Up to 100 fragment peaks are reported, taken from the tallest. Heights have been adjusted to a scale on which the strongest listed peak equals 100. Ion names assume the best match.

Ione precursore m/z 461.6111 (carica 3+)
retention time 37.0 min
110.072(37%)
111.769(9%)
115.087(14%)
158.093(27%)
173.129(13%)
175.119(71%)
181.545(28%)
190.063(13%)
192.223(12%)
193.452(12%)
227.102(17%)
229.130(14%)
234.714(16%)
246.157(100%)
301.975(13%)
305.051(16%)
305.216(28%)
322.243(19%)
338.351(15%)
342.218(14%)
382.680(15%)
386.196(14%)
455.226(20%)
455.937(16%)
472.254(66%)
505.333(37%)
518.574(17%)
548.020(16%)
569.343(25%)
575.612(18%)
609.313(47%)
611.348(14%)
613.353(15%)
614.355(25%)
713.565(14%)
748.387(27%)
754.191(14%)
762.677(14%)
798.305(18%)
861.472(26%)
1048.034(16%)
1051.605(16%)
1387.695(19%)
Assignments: 175.12 (y1 +R); 246.16 (y2 +A); 472.25 (y4 +PE); 609.31 (y5 +H); 505.33 (b2 +(tmtpro)-SL); 569.34 (b7²⁺); 158.09 (y1-NH3); 229.13 (y2-NH3); 455.23 (y4-NH3); 748.39 (y6-NH3); 861.47 (y7-NH3); 455.94 (p-NH3³⁺); 227.10 (internal PE); 110.07 (imm. H); 305.22 (intact tag)
Best hit: (tmtpro)-SLLRHPEAR
Probability: 98%
Mass error: -0.0 ppm; Cleavages seen: 5 of 8; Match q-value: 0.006; From protein: 2-oxoglutarate dehydrogenase complex component E1 (Ogdh, Q60597); Residues: 861-869; Organism: Mus musculus

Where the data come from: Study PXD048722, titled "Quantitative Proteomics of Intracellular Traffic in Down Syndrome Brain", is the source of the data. This one is from Mus musculus. Sample details: strain: Ts65Dn x B6C3F1 offspring; material: cerebral cortex synaptic fraction; extract: Triton-insoluble synaptic fraction. Enzymatic digestion was performed using trypsin. The mass spectrometer was Orbitrap Fusion.